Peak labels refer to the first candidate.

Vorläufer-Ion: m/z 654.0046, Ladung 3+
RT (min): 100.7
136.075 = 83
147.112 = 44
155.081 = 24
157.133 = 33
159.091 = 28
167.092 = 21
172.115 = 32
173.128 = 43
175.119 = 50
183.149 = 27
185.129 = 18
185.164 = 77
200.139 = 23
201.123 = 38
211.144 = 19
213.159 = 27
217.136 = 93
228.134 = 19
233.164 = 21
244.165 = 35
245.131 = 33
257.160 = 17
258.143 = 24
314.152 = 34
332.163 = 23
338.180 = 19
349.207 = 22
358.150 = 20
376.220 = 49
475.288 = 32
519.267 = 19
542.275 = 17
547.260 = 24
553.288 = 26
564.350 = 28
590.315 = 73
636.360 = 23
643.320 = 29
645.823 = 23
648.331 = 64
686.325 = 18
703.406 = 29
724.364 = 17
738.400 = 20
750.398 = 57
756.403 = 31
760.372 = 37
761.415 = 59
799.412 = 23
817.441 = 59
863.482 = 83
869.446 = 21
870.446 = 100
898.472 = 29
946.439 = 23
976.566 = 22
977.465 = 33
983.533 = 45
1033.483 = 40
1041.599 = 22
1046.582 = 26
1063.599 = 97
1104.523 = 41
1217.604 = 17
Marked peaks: 136.075 (imm(Y)), 147.112 (y1), 157.133 (a2), 185.129 (b2), 257.160 (y2-H2O), 258.143 (y2-NH3), 376.220 (y3), 475.288 (y4), 542.275 (b4), 590.315 (y5), 643.320 (b5), 648.331 (prec-NH3 3+), 703.406 (y6), 738.400 (b6-H2O), 756.403 (b6), 817.441 (y7), 870.446 (b7), 977.465 (y8), 983.533 (b8)
Suggested sequence: AIYH[Carbamidomethyl]TLNLC[Carbamidomethyl]NIDVTQK, 0.65; or [Carbamidomethyl]-AIYHTLNLC[Carbamidomethyl]NIDVTQK, 0.05
Precursor neutral mass: 1958.992 Da

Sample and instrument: Taxon: Mus musculus. The sample: genotype: wild type. The enzyme used for digestion was trypsin. Fragment spectra were generated by HCD and measured on Q Exactive Plus.